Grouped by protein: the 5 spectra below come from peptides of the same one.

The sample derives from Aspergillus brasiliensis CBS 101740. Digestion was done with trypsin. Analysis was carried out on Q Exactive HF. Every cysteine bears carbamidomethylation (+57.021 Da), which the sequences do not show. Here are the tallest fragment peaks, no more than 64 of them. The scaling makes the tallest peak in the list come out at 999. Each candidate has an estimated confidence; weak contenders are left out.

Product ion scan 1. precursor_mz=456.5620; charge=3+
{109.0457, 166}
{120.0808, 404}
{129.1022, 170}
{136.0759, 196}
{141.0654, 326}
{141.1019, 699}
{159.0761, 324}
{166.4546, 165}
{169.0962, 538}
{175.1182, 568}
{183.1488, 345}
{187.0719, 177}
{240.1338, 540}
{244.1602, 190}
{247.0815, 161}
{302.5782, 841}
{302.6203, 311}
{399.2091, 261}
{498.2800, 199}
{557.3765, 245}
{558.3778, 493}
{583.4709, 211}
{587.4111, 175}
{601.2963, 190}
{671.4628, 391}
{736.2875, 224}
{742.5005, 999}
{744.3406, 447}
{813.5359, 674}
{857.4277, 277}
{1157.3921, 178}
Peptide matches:
#1 GEINPLDMVSHR (prob. 99%)
Annotated peaks: 175.1182 = y1, 744.3406 = y6, 159.0761 = a2, 857.4277 = y7, 399.2091 = y3, 498.2800 = y4, 187.0719 = b2

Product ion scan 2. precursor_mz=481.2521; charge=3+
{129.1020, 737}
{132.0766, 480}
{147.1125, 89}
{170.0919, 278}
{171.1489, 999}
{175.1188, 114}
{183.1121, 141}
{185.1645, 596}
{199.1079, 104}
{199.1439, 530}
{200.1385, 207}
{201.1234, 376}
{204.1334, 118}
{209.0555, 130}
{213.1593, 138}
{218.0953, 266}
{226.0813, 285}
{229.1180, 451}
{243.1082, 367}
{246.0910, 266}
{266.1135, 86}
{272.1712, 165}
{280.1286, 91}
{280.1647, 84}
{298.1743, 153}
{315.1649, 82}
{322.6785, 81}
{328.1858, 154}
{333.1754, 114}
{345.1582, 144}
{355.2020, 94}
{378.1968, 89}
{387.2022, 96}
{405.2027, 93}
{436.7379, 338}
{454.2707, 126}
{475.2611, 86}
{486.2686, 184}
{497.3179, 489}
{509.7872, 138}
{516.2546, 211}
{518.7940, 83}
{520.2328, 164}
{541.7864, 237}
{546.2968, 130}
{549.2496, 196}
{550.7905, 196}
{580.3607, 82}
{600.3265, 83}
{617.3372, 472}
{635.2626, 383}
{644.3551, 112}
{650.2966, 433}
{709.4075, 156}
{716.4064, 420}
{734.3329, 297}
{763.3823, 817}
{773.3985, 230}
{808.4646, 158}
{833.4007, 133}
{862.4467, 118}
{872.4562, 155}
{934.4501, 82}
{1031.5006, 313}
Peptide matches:
#1 NQVEVVEM(ox)PKPR (prob. 99%)
Annotated peaks: 497.3179 = y4, 243.1082 = b2, 436.7379 = y7^2, 226.0813 = b2-17, 541.7864 = y9-18^2, 773.3985 = y6, 550.7905 = y9^2, 486.2686 = y8^2, 272.1712 = y2, 808.4646 = y7-64, 872.4562 = y7, 328.1858 = internal VEV, 454.2707 = y8-64^2, 175.1188 = y1, 644.3551 = y5, 387.2022 = y6^2, 355.2020 = y6-64^2, 378.1968 = y6-18^2, 600.3265 = y10^2, 518.7940 = y9-64^2, 322.6785 = y5^2
Probably mixed in: LVAKPTVVDDNGSK [z=3] - 147.1125 = y1, 213.1593 = b2, 520.2328 = y5, 635.2626 = y6, 734.3329 = y7, 833.4007 = y8, 934.4501 = y9, 1031.5006 = y10

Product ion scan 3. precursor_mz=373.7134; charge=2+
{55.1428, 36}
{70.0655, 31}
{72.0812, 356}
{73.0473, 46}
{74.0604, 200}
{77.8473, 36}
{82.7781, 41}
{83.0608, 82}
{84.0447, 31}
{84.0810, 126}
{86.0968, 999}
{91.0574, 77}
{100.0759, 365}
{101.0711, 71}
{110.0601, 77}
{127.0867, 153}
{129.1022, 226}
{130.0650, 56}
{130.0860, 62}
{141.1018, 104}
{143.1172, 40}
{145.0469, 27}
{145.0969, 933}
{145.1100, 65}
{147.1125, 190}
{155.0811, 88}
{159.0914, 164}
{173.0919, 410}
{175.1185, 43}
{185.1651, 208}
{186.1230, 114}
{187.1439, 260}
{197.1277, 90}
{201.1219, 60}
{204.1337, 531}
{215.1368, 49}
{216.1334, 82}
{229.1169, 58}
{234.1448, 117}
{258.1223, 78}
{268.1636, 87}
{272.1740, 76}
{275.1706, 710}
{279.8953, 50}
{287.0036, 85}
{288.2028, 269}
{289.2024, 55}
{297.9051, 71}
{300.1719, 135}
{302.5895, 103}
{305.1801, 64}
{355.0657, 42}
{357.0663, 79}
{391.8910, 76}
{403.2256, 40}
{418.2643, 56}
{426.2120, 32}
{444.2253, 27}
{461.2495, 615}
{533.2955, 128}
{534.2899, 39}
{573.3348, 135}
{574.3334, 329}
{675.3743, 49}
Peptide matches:
#1 ATIWAGK (prob. 99%)
Annotated peaks: 86.0968 = immonium L/I, 145.0969 = a2, 275.1706 = y3, 461.2495 = y4, 204.1337 = y2, 173.0919 = b2, 574.3334 = y5, 187.1439 = internal TI-28, 129.1022 = y1-18, 74.0604 = immonium T, 147.1125 = y1, 159.0914 = immonium W, 300.1719 = internal IW, 84.0810 = immonium K-17, 186.1230 = y2-18, 197.1277 = internal TI-18, 155.0811 = b2-18, 268.1636 = b3-18, 258.1223 = internal WA, 272.1740 = internal IW-28, 130.0860 = y1-17, 675.3743 = y6, 215.1368 = internal TI, 444.2253 = y4-17

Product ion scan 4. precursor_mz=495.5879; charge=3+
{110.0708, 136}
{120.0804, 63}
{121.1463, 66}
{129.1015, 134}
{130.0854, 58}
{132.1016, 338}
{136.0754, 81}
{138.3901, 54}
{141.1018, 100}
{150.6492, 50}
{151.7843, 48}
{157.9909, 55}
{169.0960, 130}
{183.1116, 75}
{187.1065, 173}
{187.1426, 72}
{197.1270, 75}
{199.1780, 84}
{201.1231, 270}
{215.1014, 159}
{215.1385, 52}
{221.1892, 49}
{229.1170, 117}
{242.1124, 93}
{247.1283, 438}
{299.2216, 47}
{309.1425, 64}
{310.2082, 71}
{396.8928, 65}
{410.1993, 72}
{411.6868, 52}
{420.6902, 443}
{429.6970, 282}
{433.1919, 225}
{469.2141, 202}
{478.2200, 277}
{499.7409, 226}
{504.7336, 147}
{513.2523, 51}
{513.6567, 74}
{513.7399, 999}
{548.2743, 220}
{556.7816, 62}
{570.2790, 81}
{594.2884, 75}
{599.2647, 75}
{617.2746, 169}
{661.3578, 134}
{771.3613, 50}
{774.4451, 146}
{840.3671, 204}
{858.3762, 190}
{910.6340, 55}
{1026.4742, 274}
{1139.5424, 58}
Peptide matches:
#1 HSAHPSPGSPALVDL (prob. 99%)
Annotated peaks: 513.7399 = b11^2, 420.6902 = b9-18^2, 247.1283 = y2, 132.1016 = y1, 429.6970 = b9^2, 478.2200 = b10^2, 1026.4742 = b11, 433.1919 = b4, 840.3671 = b9-18, 469.2141 = b10-18^2, 858.3762 = b9, 187.1065 = internal VD-28, 617.2746 = b6, 215.1014 = internal VD, 504.7336 = b11-18^2, 110.0708 = immonium H, 169.0960 = internal PA, 229.1170 = y2-18, 141.1018 = internal PA-28, 242.1124 = internal SPG, 570.2790 = b12^2, 599.2647 = b6-18, 410.1993 = internal PGSPA, 309.1425 = b6^2, 1139.5424 = b12, 771.3613 = b8

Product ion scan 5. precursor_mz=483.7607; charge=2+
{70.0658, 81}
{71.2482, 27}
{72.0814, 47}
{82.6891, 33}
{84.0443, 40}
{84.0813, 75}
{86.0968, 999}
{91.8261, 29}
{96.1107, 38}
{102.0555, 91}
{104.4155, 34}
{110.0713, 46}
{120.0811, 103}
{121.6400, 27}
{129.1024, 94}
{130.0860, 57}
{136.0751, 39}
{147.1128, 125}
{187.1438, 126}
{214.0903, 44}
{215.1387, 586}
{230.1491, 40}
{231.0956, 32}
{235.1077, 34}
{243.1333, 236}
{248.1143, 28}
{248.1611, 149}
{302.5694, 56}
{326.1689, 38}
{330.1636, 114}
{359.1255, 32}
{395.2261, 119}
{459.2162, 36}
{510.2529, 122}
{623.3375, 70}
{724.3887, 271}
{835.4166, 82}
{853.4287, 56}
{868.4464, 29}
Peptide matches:
#1 LETLDFTK (prob. 99%)
Annotated peaks: 86.0968 = immonium L/I, 215.1387 = a2, 724.3887 = y6, 243.1333 = b2, 248.1611 = y2, 147.1128 = y1, 510.2529 = y4, 395.2261 = y3, 330.1636 = internal TLD, 120.0811 = immonium F, 129.1024 = y1-18, 102.0555 = immonium E, 835.4166 = y7-18, 84.0813 = immonium K-17, 623.3375 = y5, 130.0860 = y1-17, 853.4287 = y7, 230.1491 = y2-18, 84.0443 = immonium E-18, 326.1689 = b3-18, 231.0956 = internal ET

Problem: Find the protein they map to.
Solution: Alcohol dehydrogenase-like N-terminal domain-containing protein (ASPBRDRAFT_45633, A0A1L9UCB3).

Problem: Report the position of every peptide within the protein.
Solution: ATIWAGK (43-49), NQVEVVEMPKPR (50-61), LETLDFTK (274-281), GEINPLDMVSHR (393-404), HSAHPSPGSPALVDL (433-447).

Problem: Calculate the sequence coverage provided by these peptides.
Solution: 54 out of 447 residues (12%).